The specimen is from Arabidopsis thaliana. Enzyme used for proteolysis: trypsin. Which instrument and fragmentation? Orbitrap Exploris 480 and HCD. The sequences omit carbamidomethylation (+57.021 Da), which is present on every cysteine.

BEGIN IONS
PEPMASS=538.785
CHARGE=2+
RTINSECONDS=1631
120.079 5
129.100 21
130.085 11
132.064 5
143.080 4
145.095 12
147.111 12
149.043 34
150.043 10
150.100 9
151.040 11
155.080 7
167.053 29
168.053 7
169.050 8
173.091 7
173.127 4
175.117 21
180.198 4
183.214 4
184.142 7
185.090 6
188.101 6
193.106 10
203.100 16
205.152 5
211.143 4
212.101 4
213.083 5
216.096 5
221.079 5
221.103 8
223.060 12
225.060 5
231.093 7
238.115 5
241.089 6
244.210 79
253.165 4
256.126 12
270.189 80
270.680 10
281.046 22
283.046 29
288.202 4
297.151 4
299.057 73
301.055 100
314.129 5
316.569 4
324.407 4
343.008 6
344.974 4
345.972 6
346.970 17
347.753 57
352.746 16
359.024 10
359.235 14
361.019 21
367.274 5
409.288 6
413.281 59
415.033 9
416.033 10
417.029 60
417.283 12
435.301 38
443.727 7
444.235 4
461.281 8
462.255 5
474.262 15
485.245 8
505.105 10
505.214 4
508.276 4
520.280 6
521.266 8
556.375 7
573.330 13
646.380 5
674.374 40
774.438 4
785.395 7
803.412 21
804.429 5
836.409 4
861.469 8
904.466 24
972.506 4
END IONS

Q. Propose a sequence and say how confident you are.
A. ATTETVDALR - almost certain, 99%

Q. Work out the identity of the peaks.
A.
270.19 → y2-18
674.37 → y6
904.47 → y8
803.41 → y7
175.12 → y1
474.26 → y4
359.24 → y3
573.33 → y5
145.10 → a2
256.13 → b3-18
785.40 → y7-18
155.08 → b2-18
443.73 → y8-18(2+)
173.09 → b2
288.20 → y2